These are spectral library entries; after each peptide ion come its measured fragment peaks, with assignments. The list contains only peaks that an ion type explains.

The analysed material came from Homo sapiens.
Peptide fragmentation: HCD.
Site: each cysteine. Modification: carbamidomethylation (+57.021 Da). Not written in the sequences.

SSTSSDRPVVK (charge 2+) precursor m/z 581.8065
129.102: 51 <y1-H2O>
130.086: 37 <y1-NH3>
147.076: 42 <a2>
147.113: 72 <y1>
157.061: 9 <b2-H2O>
161.092: 10 <internal-ST-CO>
171.076: 14 <internal-ST-H2O>
175.071: 33 <b2>
189.087: 9 <internal-ST>
228.170: 6 <y2-H2O>
246.181: 27 <y2>
258.108: 34 <b3-H2O>
345.141: 7 <b4-H2O>
442.302: 12 <y4>
444.250: 6 <y8^2>
446.198: 7 <internal-SSDR>
485.770: 8 <y9-H2O^2>
494.775: 21 <y9^2>
538.291: 17 <y10^2>
572.802: 6 <precursor-H2O^2>
598.404: 31 <y5>
713.432: 18 <y6>
721.310: 16 <b7>
783.437: 7 <y7-NH3>
800.463: 53 <y7>
869.485: 8 <y8-H2O>
870.476: 7 <y8-NH3>
887.495: 100 <y8>
889.438: 30 <a9>
917.432: 36 <b9>
970.535: 7 <y9-H2O>
971.523: 6 <y9-NH3>
988.545: 57 <y9>
1016.501: 26 <b10>
1075.571: 5 <y10>
Estimated confidence: high, 99%

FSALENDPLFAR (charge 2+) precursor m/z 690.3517
120.081: 20 <imm F>
157.134: 6 <internal-AL-CO>
159.077: 2 <internal-SA>
175.119: 9 <y1>
183.149: 2 <internal-PL-CO>
185.129: 4 <internal-AL>
207.113: 7 <a2>
211.144: 3 <internal-PL>
215.140: 3 <internal-LE-CO>
217.098: 31 <b2-H2O>
235.108: 4 <b2>
243.134: 4 <internal-LE>
246.156: 8 <y2>
254.150: 2 <internal-SAL-H2O>
272.160: 2 <internal-SAL>
288.135: 29 <b3-H2O>
306.145: 7 <b3>
358.211: 1 <internal-PLF>
376.197: 2 <y3-NH3>
393.224: 8 <y3>
506.307: 2 <y4>
586.340: 2 <y5-NH3>
603.362: 100 <y5>
718.389: 5 <y6>
832.432: 17 <y7>
943.468: 3 <y8-H2O>
944.454: 4 <y8-NH3>
961.474: 23 <y8>
1074.557: 10 <y9>
1145.595: 8 <y10>
1232.620: 2 <y11>
Estimated confidence: high, 99%